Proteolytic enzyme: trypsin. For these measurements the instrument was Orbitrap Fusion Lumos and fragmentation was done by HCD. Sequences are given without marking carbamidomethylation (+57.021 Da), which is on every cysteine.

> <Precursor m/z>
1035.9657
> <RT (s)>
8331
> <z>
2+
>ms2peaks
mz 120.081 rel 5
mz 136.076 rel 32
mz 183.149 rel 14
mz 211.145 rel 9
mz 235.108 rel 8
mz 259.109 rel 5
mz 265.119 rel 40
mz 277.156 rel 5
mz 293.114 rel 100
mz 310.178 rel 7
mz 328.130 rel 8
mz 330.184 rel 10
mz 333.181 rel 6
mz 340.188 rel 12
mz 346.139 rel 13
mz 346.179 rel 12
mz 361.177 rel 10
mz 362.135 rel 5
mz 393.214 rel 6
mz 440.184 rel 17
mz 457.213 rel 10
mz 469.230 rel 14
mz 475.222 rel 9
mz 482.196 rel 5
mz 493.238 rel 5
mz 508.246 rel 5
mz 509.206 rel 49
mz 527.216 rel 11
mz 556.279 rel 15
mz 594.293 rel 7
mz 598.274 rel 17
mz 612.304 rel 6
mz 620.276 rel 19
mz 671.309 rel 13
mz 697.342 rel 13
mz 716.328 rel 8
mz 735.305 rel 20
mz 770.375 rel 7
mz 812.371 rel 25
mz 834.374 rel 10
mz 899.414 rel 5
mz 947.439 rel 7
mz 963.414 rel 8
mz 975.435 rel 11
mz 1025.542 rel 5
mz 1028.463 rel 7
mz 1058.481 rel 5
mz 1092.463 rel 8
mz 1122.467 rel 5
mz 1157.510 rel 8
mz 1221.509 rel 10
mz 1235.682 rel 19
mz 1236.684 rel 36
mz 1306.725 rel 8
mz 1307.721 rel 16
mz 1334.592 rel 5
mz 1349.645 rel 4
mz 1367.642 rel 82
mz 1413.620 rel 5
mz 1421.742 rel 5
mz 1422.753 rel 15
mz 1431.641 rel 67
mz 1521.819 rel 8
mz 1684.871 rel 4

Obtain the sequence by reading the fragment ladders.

The 2+ precursor ion, m/z 1035.9657, has neutral mass 2069.917 Da.

y series, read from the C-terminus, beginning at water plus a proton (19.018):
y2 310.178: +291.160 = a gap that could be K + Y
y3 457.213: +147.035 = M(+15.99)
y4 620.276: +163.063 = Y
y5 735.305: +115.029 = D
y6 834.374: +99.069 = V
y7 963.414: +129.040 = E
y8 1092.463: +129.049 = E
y9 1221.509: +129.046 = E
y10 1334.592: +113.083 = L/I
y11 1431.641: +97.049 = P
Whole peptide (MH+) minus the last y ion: 639.28 = an unresolved gap

b series, read from the N-terminus, beginning at a proton (1.007):
b2 293.114: +292.107 = a gap that could be E + Y
b3 440.184: +147.070 = F
b4 527.216: +87.032 = S

Across the two ladders, b 527.216 to the complement of y 1431.641: 113.07 = L/I

Sequence with mass gaps: [292.107]FSLPLEEEVDYM(+15.99)[291.160]. L = Leu or Ile.

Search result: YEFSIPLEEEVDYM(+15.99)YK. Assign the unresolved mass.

Gap 292.107 -> YE (292.106)
Gap 291.160 -> YK (291.158)
The whole peptide comes to 2069.918 Da, against 2069.917 measured.

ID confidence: secure
Annotated peaks: b2 = 293.11, y11-CH4SO = 1367.64, y11 = 1431.64, b4-H2O = 509.21, a2 = 265.12, imm. Y = 136.08, y5 = 735.31, y4 = 620.28, internal-PLEEE = 598.27, b3 = 440.18, y4-CH4SO = 556.28, internal-IP-CO = 183.15, internal-PLEE = 469.23, y5-CH4SO = 671.31, internal-PLEEEV = 697.34, internal-PLE = 340.19, b4 = 527.22, y3 = 457.21, y6 = 834.37, y9 = 1221.51, internal-IP = 211.15, y8 = 1092.46, internal-FS = 235.11, y7 = 963.41, y11^2+ = 716.33, y9-CH4SO = 1157.51, y6-CH4SO = 770.38, y8-CH4SO = 1028.46, y2 = 310.18, y3-CH4SO = 393.21, y7-CH4SO = 899.41, y11-H2O = 1413.62, imm. F = 120.08, y10 = 1334.59